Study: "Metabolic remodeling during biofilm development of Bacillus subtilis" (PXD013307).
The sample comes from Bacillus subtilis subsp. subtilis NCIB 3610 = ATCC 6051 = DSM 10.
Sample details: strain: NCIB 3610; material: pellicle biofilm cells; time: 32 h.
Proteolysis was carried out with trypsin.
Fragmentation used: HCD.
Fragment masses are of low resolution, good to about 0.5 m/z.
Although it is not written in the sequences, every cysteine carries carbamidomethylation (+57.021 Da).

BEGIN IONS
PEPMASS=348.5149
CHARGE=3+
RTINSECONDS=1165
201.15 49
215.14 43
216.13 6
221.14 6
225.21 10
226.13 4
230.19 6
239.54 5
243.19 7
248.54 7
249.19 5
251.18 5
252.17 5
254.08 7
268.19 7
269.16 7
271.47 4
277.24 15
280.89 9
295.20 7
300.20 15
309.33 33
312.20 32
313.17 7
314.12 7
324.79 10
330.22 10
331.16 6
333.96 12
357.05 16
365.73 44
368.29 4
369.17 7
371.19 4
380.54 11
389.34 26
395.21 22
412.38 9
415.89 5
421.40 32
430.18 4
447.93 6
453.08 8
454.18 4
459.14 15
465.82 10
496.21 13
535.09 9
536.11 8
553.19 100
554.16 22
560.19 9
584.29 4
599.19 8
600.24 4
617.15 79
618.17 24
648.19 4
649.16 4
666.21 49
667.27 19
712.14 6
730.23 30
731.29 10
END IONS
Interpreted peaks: 312.20 = y2, 459.14 = y3, 560.19 = y4, 280.89 = y4++, 617.15 = y5, 309.33 = y5++, 730.23 = y6, 365.73 = y6++, 430.18 = y7++, 465.82 = y8++, 618.17 = y5 iso1, 731.29 = y6 iso1
Candidates: {"IAELGTM[Oxidation]HR": 0.99}
Molecular formula: C43H74N14O14S
Theoretical neutral mass: 1042.5230 Da
Share of listed intensity explained: 31%
Cleavages seen: 7 of 8
Neutral mass: 1042.523 Da